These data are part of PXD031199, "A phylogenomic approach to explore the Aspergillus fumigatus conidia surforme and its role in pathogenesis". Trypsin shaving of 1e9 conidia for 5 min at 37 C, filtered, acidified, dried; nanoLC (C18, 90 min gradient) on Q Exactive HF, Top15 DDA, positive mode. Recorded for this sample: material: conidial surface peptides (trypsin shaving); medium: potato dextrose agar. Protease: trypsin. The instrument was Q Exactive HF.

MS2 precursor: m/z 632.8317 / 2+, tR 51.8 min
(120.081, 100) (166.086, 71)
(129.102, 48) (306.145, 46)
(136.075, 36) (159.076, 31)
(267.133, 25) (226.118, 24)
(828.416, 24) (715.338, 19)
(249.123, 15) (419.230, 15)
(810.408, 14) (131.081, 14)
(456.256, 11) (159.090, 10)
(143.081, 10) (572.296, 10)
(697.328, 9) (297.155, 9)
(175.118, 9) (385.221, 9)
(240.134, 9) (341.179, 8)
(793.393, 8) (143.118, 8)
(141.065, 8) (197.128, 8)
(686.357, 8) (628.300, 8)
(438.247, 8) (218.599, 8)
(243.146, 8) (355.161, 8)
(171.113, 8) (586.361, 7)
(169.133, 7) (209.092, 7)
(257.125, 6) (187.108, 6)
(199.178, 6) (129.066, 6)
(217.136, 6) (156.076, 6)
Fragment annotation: 166.086 is y1; 267.133 is y2; 143.081 is b2; 257.125 is b3; 385.221 is b4; 456.256 is b5; 628.300 is b7; 715.338 is b8; 828.416 is b9; 249.123 is y2-H2O; 306.145 is y3-H2O; 419.230 is y4-H2O; 438.247 is b5-H2O; 697.328 is b8-H2O; 810.408 is b9-H2O; 131.081 is int(GT-CO); 141.065 is int(GT-H2O); 143.118 is int(IG-CO); 159.076 is int(GT); 171.113 is int(IG); 243.146 is int(NK); 120.081 is imm F
Proposed peptide: AANKADGSLIGTF [99%]
Chemical formula: C55H89N15O19; Theoretical neutral mass: 1263.6459 Da; Error: +2.3 ppm; Matched intensity: 65%; Measured neutral mass: 1263.649 Da; Residues the ladder does not order: D6-G7, I10-G11